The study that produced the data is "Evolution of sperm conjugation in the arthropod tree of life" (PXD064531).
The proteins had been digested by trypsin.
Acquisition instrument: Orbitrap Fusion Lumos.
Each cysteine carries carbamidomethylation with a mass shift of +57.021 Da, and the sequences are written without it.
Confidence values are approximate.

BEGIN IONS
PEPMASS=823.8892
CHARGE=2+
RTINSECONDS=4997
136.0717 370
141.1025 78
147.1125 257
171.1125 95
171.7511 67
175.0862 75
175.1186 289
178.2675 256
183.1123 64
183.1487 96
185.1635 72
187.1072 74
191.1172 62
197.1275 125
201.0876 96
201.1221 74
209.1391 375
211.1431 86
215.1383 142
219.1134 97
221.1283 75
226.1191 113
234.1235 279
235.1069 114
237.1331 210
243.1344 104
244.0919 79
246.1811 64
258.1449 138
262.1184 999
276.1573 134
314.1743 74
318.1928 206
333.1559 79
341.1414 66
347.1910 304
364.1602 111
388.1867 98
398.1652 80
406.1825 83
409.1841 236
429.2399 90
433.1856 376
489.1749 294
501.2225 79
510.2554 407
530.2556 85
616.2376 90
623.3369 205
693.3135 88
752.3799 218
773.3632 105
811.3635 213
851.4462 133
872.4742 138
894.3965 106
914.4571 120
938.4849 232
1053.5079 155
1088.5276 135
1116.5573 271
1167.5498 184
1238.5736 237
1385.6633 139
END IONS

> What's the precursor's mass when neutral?
1645.764 Da, obtained as 2 × (m/z − 1.00728).

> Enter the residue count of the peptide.
14 residues in total.

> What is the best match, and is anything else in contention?
1. FNFANDSVELYAEK, probability 0.99

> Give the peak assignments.
262.1184 [b2], 510.2554 [y4], 347.1910 [y3], 234.1235 [a2], 147.1125 [y1], 1238.5736 [y11], 409.1841 [b3], 938.4849 [y8], 752.3799 [y6], 623.3369 [y5], 1167.5498 [y10], 1053.5079 [y9], 215.1383 [internal-EL-CO], 1385.6633 [y12], 258.1449 [y2-H2O], 276.1573 [y2], 851.4462 [y7], 235.1069 [internal-YA], 243.1344 [internal-EL], 219.1134 [internal-FA], 201.0876 [internal-AE], 333.1559 [internal-NFA], 187.1072 [internal-SV], 191.1172 [internal-FA-CO]

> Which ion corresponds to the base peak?
The ion observed at m/z 262.1184 is b2. It represents the first 2 residues (FN), charge 1+.

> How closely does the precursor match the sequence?
Compared with the calculated m/z (823.8885), the error amounts to +0.9 ppm.

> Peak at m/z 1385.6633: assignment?
The peak at m/z 1385.6633 is the ion y12, which here means the last 12 residues (FANDSVELYAEK), charge 1+.

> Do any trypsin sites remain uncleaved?
There are none.